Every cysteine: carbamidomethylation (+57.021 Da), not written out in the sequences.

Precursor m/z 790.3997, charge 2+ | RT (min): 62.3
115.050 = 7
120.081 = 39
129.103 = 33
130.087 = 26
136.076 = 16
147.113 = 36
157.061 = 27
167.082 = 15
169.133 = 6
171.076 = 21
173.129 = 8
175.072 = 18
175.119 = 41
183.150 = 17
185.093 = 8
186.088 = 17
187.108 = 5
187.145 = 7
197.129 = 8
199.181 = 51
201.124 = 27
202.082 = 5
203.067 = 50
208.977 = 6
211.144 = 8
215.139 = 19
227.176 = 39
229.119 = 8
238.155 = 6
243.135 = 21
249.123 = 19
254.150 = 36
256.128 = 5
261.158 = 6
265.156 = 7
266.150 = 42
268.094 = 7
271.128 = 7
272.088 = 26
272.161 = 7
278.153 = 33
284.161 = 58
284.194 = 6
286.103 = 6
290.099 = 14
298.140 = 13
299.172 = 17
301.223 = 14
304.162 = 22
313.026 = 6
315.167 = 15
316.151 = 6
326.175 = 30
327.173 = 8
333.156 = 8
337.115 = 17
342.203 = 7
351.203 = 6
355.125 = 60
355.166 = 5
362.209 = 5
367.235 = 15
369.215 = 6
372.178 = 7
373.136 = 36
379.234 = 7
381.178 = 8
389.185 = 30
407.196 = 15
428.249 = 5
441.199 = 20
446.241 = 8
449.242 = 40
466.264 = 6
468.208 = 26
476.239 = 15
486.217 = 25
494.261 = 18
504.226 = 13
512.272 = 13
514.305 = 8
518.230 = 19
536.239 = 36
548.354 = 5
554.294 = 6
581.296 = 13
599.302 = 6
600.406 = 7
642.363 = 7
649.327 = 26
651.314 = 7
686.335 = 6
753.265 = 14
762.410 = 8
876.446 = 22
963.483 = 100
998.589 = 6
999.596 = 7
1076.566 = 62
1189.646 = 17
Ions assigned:
147.113	y1 +K
278.153	y2 +M
407.196	y3 +E
536.239	y4 +E
649.327	y5 +L
762.410	y6 +L
876.446	y7 +N
963.483	y8 +S
1076.566	y9 +L
1189.646	y10 +L
203.067	b2 +SD
290.099	b3 +S
504.226	b5 +TL
129.103	y1-H2O
130.087	y1-NH3
389.185	y3-H2O
518.230	y4-H2O
272.088	b3-H2O
373.136	b4-H2O
486.217	b5-H2O
599.302	b6-H2O
686.335	b7-H2O
175.072	a2
476.239	a5
315.167	LSN internal
372.178	LEE internal
428.249	LLSN internal
Best match: SDSTLLSNLLEEMK, probability 0.99
Mods: none | Error: +2.4 ppm | Share of listed intensity explained: 39% | Protein: AP-3 complex subunit delta-1 (AP3D1, O14617) | Protein positions: 1134-1147 | Observed mass: 1578.785 Da | Residues whose order the peaks leave open: S1-D2

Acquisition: Derived from Homo sapiens. Fragmentation mode: HCD.